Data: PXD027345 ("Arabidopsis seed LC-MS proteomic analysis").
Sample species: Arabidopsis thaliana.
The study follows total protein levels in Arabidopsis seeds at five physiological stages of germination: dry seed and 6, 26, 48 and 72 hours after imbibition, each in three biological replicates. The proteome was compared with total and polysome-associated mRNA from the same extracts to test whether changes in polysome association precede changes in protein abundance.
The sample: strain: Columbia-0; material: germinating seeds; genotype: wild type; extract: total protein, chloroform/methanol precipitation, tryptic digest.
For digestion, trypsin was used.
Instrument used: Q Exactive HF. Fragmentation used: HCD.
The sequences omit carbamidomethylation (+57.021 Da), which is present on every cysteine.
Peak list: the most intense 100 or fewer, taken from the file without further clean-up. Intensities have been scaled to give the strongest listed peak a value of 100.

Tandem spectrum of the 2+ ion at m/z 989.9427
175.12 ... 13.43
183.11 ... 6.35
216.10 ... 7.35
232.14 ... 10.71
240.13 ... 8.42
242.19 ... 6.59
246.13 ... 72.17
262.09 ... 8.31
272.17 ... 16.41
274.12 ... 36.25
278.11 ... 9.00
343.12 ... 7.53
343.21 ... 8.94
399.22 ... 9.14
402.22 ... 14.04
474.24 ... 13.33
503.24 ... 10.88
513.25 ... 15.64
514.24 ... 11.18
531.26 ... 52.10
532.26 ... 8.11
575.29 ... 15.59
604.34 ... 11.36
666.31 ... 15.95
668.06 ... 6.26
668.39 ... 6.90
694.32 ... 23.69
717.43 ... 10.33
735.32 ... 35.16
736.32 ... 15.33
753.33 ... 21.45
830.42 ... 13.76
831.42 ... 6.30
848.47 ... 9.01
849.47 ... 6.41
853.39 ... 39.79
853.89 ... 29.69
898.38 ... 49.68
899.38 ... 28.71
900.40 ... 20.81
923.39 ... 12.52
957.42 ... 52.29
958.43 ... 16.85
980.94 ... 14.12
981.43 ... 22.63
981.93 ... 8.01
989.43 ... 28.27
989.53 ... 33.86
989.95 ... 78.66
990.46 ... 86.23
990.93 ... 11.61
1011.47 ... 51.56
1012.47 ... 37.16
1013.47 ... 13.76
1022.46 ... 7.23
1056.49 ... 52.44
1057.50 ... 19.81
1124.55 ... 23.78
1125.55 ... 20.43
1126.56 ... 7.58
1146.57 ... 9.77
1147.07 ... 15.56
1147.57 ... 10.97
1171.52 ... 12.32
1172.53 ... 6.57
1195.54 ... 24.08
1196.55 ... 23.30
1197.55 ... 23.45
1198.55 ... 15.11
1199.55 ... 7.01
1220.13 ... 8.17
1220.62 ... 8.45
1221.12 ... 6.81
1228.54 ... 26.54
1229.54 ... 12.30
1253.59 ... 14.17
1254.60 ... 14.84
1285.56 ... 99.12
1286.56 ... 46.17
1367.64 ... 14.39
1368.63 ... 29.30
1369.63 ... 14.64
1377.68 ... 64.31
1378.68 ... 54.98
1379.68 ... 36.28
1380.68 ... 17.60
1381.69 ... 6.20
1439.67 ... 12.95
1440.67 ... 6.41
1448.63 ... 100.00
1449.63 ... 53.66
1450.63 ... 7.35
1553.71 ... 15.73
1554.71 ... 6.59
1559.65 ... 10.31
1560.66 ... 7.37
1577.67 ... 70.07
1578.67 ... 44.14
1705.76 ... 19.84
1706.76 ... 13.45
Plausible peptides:
* CLKEYGGDVGFSYCAPR 99%
Elemental formula: C86H127N23O27S2 | Monoisotopic mass: 1977.8713 Da | Mass error: -0.2 ppm | Bond coverage: 13 of 16 | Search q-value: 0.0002 | Order taken from the database: C1-L2, G10-F11, S12-Y13
Fragment matches: 175.12 [y1] | 272.17 [y2] | 343.21 [y3] | 503.24 [y4] | 753.33 [y6] | 957.42 [y8] | 1056.49 [y9] | 1171.52 [y10] | 1228.54 [y11] | 1285.56 [y12] | 1448.63 [y13] | 1577.67 [y14] | 1705.76 [y15] | 853.39 [y15^2] | 274.12 [b2] | 402.22 [b3] | 531.26 [b4] | 694.32 [b5] | 923.39 [b8] | 1022.46 [b9] | 735.32 [y6-H2O] | 1559.65 [y14-H2O] | 513.25 [b4-H2O] | 514.24 [b4-NH3] | 246.13 [a2] | 980.94 [parent-H2O^2] | 981.43 [parent-NH3^2] | 989.95 [parent^2] | 242.19 [LK internal] | 278.11 [YGG internal] | 532.26 [b4 isotope] | 736.32 [y6-H2O isotope] | 853.89 [y15^2 isotope] | 958.43 [y8 isotope] | 981.93 [parent-NH3^2 isotope] | 1057.50 [y9 isotope] | 1172.53 [y10 isotope] | 1229.54 [y11 isotope] | 1286.56 [y12 isotope] | 1449.63 [y13 isotope] | 1450.63 [y13 2nd isotope] | 1560.66 [y14-H2O isotope] | 1578.67 [y14 isotope] | 1706.76 [y15 isotope]